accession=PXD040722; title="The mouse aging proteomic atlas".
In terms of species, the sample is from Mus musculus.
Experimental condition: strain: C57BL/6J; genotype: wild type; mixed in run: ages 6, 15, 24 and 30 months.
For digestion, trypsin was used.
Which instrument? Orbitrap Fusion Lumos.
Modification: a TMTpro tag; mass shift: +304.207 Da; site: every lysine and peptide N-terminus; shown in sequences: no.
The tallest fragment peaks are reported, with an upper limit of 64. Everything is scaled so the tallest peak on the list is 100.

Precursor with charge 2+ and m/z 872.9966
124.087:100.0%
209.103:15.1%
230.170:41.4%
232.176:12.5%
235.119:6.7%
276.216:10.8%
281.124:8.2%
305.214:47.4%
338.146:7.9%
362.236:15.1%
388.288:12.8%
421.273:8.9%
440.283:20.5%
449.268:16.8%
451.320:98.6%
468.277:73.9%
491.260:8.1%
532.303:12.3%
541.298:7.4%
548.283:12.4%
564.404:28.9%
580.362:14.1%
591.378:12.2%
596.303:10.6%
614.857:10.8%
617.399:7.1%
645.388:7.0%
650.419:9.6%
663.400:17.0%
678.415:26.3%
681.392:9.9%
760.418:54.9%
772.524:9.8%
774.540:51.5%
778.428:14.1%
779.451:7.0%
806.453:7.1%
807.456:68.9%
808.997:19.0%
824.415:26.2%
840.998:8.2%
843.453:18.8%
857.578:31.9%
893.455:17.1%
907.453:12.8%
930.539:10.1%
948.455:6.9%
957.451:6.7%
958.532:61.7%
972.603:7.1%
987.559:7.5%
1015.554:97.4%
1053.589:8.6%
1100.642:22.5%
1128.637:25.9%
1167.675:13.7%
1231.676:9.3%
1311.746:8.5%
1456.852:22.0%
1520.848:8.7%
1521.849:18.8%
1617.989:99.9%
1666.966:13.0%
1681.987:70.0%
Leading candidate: GSM[Oxidation]IDM[Oxidation]PLLK 0.99
PTMs: oxidation on M3 and oxidation on M6
Calculated monoisotopic mass: 1743.9760 Da
Mass error: +1.5 ppm
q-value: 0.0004
Stretches of unproven order: I4-D5, P7-L8
Annotated peaks: {"451.320": "y1", "760.418": "b5-CH4SO", "774.540": "y4", "305.214": "cleaved tag", "857.578": "y5-CH4SO", "564.404": "y2", "824.415": "b5", "449.268": "b2", "362.236": "b1", "907.453": "b6-CH4SO", "532.303": "b3-CH4SO", "596.303": "b3", "421.273": "a2", "840.998": "precursor-CH4SO^2", "972.603": "y6-CH4SO", "645.388": "b4-CH4SO"}